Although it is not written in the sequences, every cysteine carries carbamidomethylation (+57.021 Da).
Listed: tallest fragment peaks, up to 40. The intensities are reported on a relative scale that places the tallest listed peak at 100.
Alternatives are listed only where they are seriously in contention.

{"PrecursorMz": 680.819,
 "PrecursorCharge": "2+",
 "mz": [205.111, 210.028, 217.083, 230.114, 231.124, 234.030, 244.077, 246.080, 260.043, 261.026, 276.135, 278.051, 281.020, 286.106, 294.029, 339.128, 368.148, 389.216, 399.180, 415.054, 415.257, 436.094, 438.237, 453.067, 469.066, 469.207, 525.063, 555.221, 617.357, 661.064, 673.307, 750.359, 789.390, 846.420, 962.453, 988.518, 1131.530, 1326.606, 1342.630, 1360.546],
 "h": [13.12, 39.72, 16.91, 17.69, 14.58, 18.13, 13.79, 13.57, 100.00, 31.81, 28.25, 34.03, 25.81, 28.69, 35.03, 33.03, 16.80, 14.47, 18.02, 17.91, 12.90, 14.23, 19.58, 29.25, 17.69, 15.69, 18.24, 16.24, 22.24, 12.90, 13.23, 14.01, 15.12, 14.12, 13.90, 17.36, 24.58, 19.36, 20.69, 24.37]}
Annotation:
1131.53 y11
438.24 y4
230.11 b2
555.22 b6-NH3
789.39 y7
846.42 y8
Putative peptide: QTGNNGGFFGFSK
ID confidence: fairly confident
Modified residues: none; Formula: C61H85N17O19; Monoisotopic mass: 1359.6208 Da; Intensity explained: 12%; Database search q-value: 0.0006; Neutral mass: 1359.623 Da; Order not fixed by the main ion series: Q1-T2, G3-N5, G7-F9, G10-K13

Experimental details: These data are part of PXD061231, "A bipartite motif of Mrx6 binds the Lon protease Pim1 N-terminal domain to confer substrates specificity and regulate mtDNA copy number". Organism: Saccharomyces cerevisiae. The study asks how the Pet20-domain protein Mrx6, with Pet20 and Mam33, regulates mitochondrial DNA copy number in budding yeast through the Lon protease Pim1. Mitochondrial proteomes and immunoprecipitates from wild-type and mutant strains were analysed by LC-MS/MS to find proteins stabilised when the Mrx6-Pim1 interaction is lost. Recorded for this sample: material: mitochondria. Cleavage enzyme: trypsin. The instrument was impact II. Where isotope peaks gave a fragment's charge, it was converted to its singly charged m/z.